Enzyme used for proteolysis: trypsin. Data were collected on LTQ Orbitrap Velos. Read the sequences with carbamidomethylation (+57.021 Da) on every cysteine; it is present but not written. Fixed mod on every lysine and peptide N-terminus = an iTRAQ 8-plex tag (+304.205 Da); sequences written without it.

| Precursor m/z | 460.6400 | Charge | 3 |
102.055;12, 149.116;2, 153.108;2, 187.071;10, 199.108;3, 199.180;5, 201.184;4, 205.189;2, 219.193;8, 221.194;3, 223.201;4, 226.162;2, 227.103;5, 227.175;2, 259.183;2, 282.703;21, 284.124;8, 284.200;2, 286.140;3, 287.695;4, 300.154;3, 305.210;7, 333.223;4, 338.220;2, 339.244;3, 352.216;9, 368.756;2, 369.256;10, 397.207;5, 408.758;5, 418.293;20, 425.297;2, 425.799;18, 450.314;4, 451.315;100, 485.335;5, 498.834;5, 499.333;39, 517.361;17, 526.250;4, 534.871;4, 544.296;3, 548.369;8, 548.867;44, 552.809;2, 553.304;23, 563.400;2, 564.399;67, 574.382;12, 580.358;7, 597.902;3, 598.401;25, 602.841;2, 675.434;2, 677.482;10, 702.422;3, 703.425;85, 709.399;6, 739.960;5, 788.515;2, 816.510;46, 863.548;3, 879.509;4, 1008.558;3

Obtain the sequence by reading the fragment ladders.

The precursor ion at m/z 460.6400 carries charge 3+, so its neutral mass is 1378.898 Da.

y ions in order from the C-terminus, measured from water plus a proton (19.018):
y1 451.315: +432.297 = K(+304.21)
y2 564.399: +113.084 = L/I
y3 677.482: +113.083 = L/I
y ion 863.548: +186.066 = maybe W, or A + D, or E + G; order not shown
Interval from the last y ion to the full peptide (MH+): 516.36 = maybe L/I + V, after taking off the terminal +304.21; order not shown

b series from the N-terminal end, starting value H+ (1.007):
b1 418.293: +417.286 = L/I with the terminal +304.21
b2 517.361: +99.068 = V
b3 574.382: +57.021 = G
b4 703.425: +129.043 = E
b5 816.510: +113.085 = L/I
MH+ minus water minus the last b ion: 545.38 = maybe K(+304.21) + L/I; order not shown

Calculated mass 1378.901 Da; matched peptide LVGEIIK. These steps cannot tell L from I.

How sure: 0.99
Assignments:
y1	451.32
b4	703.43
y2	564.40
b5	816.51
y2(2+)	282.70
b1	418.29
b2	517.36
b3	574.38
Imm-E	102.06
y3	677.48
internal-GE	187.07
tag ion	305.21
internal-II-CO	199.18
internal-VGE	286.14
y3(2+)	339.24
y5	863.55
internal-GEI	300.15
internal-II	227.18
y1(2+)	226.16
a4	675.43
y4-H2O	788.52